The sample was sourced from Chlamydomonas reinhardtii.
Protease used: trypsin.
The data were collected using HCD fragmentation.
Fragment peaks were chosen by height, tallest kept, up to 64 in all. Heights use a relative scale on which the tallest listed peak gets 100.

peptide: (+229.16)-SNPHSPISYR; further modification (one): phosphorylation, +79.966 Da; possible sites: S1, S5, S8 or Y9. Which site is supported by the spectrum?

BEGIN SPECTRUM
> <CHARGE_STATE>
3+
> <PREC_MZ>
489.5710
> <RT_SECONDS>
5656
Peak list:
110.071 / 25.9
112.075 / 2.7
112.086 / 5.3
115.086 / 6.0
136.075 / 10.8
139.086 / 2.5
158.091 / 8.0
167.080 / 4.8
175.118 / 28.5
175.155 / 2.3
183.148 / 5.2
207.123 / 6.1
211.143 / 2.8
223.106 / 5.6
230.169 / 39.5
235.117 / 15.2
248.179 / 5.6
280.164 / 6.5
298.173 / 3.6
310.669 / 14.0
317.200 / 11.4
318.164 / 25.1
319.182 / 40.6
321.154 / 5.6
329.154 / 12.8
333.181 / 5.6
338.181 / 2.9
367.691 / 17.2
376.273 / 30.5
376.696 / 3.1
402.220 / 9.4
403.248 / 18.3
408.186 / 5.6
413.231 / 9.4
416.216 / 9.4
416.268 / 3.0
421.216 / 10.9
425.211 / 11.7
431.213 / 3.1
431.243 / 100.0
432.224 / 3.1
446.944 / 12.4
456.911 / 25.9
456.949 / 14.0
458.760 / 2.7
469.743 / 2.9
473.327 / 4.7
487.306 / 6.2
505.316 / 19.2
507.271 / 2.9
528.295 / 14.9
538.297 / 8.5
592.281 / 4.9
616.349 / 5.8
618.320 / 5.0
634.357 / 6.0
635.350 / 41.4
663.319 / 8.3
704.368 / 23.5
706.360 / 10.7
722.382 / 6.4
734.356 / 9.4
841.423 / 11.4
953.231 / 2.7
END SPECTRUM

The assignment to S5 agrees with y3 at 425.211, y4 at 538.297 and y5 at 635.350, while the assignment to S8 does not. Agreement with b1 at 317.200, b2 at 431.243 and b3 at 528.295 is found for S5 but not for S1. The ions y3 at 425.211, y4 at 538.297 and y5 at 635.350 fit S5 and not Y9. Modification site S5, peptide (+229.16)-SNPHS(+79.97)PISYR.

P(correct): 99%
Peaks accounted for: 110.07: Imm-H, 112.09: Imm-R-17, 136.08: Imm-Y, 158.09: y1-17, 175.12: y1, 183.15: internal PI-28, 207.12: internal PH-28, 211.14: internal PI, 230.17: tag ion, 235.12: internal PH, 280.16: internal PIS-18, 298.17: internal PIS, 317.20: b1, 321.15: y2-17, 333.18: b4^2, 338.18: y2, 367.69: b5-98^2, 403.25: a2, 408.19: y3-17, 413.23: b2-18, 416.22: b6-98^2, 421.22: y7-98^2, 425.21: y3, 431.24: b2, 456.91: prec-98^3, 469.74: y8-98^2, 528.30: b3, 538.30: y4, 618.32: y5-17, 635.35: y5, 704.37: y6-98, 841.42: y7-98